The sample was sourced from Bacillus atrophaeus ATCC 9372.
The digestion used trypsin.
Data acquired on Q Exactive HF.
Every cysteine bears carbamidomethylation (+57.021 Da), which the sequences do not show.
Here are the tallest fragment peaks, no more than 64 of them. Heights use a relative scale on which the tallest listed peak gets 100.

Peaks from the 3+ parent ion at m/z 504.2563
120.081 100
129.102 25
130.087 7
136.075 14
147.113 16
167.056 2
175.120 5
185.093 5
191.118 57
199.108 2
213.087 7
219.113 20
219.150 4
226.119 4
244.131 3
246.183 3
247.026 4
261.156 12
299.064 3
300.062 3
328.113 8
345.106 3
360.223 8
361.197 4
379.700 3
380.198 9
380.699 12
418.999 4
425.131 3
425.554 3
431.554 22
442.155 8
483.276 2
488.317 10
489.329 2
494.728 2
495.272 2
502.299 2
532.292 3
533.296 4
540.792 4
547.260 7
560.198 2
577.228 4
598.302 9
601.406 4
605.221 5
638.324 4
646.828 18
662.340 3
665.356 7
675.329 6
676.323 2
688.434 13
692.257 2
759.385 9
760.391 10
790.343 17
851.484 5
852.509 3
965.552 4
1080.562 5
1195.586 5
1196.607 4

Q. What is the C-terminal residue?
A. Lysine [K].

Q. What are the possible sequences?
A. FAPDDNYSIKVNK (0.99)

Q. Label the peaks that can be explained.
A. Imm-F (120.081); y1-H2O (129.102); y1-NH3 (130.087); Imm-Y (136.075); y1 (147.113); int. PD-CO (185.093); a2 (191.118); int. PD (213.087); b2 (219.113); y2-NH3 (244.131); y2 (261.156); int. PDD (328.113); int. DDN (345.106); y3 (360.223); y11+++ (431.554); int. PDDN (442.155); y8++ (483.276); y4 (488.317); y9++ (540.792); y10++ (598.302); y5 (601.406); int. PDDNY (605.221); y11-NH3++ (638.324); y11++ (646.828); y6 (688.434); y7 (851.484); y8 (965.552); y9 (1080.562); y10 (1195.586)